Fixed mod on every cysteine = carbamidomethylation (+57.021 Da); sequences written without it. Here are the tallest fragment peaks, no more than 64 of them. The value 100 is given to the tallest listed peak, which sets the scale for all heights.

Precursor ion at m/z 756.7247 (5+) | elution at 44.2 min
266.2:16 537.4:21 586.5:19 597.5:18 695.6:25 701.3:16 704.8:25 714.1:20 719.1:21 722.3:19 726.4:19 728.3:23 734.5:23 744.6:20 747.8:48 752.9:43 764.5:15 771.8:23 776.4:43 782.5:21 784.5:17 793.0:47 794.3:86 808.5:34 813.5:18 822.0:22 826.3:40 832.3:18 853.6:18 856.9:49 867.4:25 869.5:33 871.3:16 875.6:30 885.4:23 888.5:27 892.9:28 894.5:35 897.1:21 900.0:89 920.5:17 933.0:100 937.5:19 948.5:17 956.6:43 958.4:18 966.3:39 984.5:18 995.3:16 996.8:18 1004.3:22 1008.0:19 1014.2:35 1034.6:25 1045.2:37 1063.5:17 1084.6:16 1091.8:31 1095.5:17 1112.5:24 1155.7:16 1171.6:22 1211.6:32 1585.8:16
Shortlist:
- SSSSASSFGSVVEEQEGGHDDDPGMESQSSSGTPHKR: 0.99
Modifications: none; Chemical formula: C150H231N47O66S; Theoretical neutral mass: 3778.5885 Da; Precursor error: -0.4 ppm; Explained intensity: 38%; Bond coverage: 15 of 36; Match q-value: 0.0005; Protein match: Rap1 GTPase-activating protein 1 isoform X1 (RAP1GAP, A0ABM5EK50); Organism: Pogona vitticeps; Measured neutral mass: 3778.587 Da
Assigned peaks:
ion	m/z
y26+++	933.0
y25+++	900.0
b18++ or y24+++	856.9
y9	956.6
y18++	966.3
y29+++	1014.2
y8	869.5
y21++	1091.8
b10-H2O	867.4
y19++	1034.6
y6	695.6
b10	885.4
y21+++	728.3
y11	1171.6
y4	537.4
y7	782.5
y11++	586.5
b11	984.5
y15	1585.8
y10	1084.6
y7-H2O	764.5

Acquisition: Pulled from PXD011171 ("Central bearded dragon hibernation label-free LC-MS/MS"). The sample is from Pogona vitticeps. The proteins underwent trypsin digestion. MS instrument: Orbitrap Fusion Lumos. Fragment masses are of low resolution, good to about 0.5 m/z.